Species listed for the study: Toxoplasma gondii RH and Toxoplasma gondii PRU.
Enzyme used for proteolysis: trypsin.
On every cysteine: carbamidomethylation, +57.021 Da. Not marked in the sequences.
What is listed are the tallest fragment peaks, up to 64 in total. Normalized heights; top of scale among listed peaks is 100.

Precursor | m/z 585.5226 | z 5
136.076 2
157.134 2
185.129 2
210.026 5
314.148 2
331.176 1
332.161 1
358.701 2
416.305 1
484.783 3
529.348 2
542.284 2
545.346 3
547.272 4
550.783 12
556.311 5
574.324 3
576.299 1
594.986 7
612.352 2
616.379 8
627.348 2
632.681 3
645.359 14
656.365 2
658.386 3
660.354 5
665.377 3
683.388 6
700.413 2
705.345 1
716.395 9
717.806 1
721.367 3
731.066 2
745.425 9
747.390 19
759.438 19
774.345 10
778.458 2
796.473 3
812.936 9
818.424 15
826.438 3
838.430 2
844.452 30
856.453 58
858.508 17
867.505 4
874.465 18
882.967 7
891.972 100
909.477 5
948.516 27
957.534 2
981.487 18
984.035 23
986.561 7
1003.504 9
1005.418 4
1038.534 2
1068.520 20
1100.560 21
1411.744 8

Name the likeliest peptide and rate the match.
KASSLSAAQLALASGRPLTPEEEAELKR
Confidence: firm, 99%
Competing matches: none close

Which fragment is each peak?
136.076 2 unknown
157.134 2 internal LA-CO
185.129 2 internal LA
210.026 5 unknown
314.148 2 unknown
331.176 1 unknown
332.161 1 unknown
358.701 2 b(8)^2
416.305 1 y(3)
484.783 3 unknown
529.348 2 unknown
542.284 2 unknown
545.346 3 y(4)
547.272 4 unknown
550.783 12 y(9)^2
556.311 5 b(6)-H2O
574.324 3 b(6)
576.299 1 unknown
594.986 7 y(16)^3
612.352 2 unknown
616.379 8 y(5)
627.348 2 b(7)-H2O
632.681 3 y(17)^3
645.359 14 b(7)
656.365 2 y(18)^3
658.386 3 unknown
660.354 5 unknown
665.377 3 unknown
683.388 6 unknown
700.413 2 unknown
705.345 1 unknown
716.395 9 b(8)
717.806 1 unknown
721.367 3 unknown
731.066 2 unknown
745.425 9 y(6)
747.390 19 unknown
759.438 19 unknown
774.345 10 unknown
778.458 2 unknown
796.473 3 unknown
812.936 9 y(14)^2
818.424 15 unknown
826.438 3 b(9)-H2O
838.430 2 unknown
844.452 30 b(9)
856.453 58 y(15)^2
858.508 17 unknown
867.505 4 unknown
874.465 18 y(7)
882.967 7 y(16)-H2O^2
891.972 100 y(16)^2
909.477 5 unknown
948.516 27 y(17)^2
957.534 2 b(10)
981.487 18 unknown
984.035 23 y(18)^2
986.561 7 unknown
1003.504 9 y(8)
1005.418 4 unknown
1038.534 2 unknown
1068.520 20 unknown
1100.560 21 y(9)
1411.744 8 y(12)
Probable second peptide in the scan: VSYASLADVDK, charge 2, m/z 584.30; its peaks: y(5) 547.272, y(6) 660.354, y(7) 747.390, y(8) 818.424, y(9) 981.487, y(10) 1068.520